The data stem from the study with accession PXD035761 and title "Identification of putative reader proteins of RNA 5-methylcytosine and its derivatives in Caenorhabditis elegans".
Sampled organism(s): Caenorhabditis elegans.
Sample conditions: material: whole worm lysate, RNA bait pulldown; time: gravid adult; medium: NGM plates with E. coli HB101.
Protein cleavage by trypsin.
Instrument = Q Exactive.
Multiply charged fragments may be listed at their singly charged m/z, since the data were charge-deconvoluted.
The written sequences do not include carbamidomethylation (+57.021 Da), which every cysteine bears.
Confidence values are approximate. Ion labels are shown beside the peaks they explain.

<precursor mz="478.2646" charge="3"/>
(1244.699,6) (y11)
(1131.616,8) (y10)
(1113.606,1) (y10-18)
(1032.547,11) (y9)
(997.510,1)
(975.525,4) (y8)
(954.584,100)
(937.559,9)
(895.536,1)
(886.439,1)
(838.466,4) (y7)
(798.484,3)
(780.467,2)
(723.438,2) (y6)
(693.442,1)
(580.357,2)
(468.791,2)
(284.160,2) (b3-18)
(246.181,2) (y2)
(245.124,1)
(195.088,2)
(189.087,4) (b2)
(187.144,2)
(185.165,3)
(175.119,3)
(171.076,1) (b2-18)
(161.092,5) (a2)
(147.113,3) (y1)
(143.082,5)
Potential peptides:
1. STLVGHDTFTKVK (fairly confident, 90%)
Modified residues: none | Molecular formula: C64H105N17O20 | Calculated monoisotopic mass: 1431.7722 Da | Backbone bonds with an ion: 8 of 12 | Order taken from the database: S1-T2, T8-K11